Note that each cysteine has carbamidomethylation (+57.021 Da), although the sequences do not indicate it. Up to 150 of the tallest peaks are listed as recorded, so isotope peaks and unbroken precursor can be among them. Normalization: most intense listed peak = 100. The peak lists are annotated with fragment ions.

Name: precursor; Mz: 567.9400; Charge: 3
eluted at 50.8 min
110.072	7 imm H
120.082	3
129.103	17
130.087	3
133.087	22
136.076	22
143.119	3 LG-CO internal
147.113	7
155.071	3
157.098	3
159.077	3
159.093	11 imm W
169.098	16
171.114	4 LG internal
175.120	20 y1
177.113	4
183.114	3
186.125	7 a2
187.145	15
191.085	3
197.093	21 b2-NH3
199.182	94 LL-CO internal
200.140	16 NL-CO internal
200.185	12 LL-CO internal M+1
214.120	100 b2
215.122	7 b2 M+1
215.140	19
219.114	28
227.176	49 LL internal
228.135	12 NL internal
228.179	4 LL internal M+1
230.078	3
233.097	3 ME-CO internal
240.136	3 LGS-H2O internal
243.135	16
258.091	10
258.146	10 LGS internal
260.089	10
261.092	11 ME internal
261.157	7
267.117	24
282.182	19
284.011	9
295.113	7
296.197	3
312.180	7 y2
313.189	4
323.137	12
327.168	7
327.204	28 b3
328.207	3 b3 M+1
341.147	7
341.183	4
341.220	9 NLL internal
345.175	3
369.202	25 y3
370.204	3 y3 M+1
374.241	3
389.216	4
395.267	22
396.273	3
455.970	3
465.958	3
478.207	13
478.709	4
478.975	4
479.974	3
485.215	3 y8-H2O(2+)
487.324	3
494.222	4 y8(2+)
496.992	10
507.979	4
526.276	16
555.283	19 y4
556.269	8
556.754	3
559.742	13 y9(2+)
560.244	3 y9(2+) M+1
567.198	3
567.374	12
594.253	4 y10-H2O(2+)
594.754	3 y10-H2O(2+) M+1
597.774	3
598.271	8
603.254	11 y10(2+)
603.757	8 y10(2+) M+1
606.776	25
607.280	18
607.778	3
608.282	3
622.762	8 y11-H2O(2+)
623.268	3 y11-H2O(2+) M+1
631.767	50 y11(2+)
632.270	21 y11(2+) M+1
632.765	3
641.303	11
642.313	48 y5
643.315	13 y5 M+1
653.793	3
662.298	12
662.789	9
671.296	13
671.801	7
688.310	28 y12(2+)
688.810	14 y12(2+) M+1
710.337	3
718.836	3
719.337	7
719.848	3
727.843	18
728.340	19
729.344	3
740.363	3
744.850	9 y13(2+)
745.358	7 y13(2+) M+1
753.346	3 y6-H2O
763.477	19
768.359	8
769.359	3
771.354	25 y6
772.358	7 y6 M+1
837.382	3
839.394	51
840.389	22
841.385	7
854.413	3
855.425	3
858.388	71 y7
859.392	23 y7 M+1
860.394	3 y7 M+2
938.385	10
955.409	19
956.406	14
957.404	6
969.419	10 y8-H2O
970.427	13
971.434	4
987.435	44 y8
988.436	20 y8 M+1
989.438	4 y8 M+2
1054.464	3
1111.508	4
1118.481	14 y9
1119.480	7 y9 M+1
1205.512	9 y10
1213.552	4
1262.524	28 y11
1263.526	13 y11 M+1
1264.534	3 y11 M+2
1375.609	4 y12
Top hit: VNLLGSMESESWGHR (very high)
Elemental formula: C72H112N22O24S; Share of listed intensity explained: 56%; Protein's organism: Homo sapiens

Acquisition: Organism of origin: Homo sapiens. MS/MS fragmentation: HCD.